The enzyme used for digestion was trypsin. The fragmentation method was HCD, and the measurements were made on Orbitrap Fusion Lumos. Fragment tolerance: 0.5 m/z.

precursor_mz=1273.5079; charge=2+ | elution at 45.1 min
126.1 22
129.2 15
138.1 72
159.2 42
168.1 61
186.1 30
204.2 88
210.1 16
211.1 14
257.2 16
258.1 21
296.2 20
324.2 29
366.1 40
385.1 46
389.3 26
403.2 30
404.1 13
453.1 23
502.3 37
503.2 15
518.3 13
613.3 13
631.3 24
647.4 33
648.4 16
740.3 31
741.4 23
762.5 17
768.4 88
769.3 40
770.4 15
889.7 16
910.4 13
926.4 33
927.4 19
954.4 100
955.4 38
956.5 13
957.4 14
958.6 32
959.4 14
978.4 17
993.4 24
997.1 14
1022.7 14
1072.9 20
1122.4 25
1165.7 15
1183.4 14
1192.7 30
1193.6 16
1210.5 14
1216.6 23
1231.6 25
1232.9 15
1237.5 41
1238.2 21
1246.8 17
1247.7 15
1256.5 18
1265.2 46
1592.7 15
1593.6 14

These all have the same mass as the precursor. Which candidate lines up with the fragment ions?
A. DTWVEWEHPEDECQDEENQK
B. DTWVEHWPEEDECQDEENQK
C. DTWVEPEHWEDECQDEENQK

B: DTWVEHWPEEDECQDEENQK. The matched b and y ions number 14 for A, 18 for B and 14 for C.

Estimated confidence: very high, 99%
Peak annotations:
* 954.4 = b7
* 768.4 = b6
* 385.1 = b3-H2O
* 159.2 = imm. W
* 1237.5 = y10
* 769.3 = b6 iso1
* 955.4 = b7 iso1
* 502.3 = b4
* 926.4 = a7
* 647.4 = y5
* 958.6 = y15++
* 740.3 = a6
* 403.2 = b3
* 389.3 = y3
* 1122.4 = y9
* 993.4 = y8
* 631.3 = b5
* 258.1 = y2-NH3
* 762.5 = y6
* 648.4 = y5 iso1
* 257.2 = y2-H2O
* 129.2 = y1-H2O
* 1165.7 = y18++
* 1592.7 = y13
* 503.2 = b4 iso1
* 1593.6 = y13 iso1
* 613.3 = b5-H2O
* 518.3 = y4